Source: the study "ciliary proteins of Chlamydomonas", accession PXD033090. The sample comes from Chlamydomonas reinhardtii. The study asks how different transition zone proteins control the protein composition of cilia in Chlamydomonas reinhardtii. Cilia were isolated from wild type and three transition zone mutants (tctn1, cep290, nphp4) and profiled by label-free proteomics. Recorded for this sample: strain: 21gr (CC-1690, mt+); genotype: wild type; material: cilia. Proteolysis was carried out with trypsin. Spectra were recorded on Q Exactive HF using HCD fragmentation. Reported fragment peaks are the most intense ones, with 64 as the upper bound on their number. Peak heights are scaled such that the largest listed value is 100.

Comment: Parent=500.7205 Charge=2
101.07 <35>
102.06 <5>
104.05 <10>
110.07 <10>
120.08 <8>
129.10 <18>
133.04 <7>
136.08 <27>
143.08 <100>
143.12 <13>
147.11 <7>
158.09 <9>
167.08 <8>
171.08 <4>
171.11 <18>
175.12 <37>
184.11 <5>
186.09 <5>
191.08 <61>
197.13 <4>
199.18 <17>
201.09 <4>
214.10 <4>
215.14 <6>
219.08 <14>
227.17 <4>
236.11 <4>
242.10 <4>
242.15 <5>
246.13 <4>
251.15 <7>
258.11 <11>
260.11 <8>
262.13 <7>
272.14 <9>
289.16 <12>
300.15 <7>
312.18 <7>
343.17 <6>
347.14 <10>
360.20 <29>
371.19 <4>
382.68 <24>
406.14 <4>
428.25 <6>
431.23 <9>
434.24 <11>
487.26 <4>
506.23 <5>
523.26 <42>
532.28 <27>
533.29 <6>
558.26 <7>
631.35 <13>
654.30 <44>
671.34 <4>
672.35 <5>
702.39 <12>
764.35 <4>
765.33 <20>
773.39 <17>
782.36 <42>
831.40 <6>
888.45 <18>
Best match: SMQMYANR
Confidence: 99%
Modifications: none
Formula: C40H65N13O13S2
Calculated mass: 999.4266 Da
Precursor error: -0.2 ppm
Explained intensity: 48%
Bonds covered: 6 of 7
Protein: EF-hand domain-containing protein (CHLRE_01g034550v5, A0A2K3E6Z0)
Position in protein: 113-120
Order not shown by the fragments: S1-M2
Marked peaks:
m/z 175.12: y1
m/z 289.16: y2
m/z 360.20: y3
m/z 523.26: y4
m/z 262.13: y4++
m/z 654.30: y5
m/z 782.36: y6
m/z 219.08: b2
m/z 347.14: b3
m/z 158.09: y1-NH3
m/z 272.14: y2-NH3
m/z 343.17: y3-NH3
m/z 506.23: y4-NH3
m/z 765.33: y6-NH3
m/z 191.08: a2
m/z 186.09: int AN
m/z 260.11: int MQ
m/z 101.07: immonium Q
m/z 104.05: immonium M
m/z 136.08: immonium Y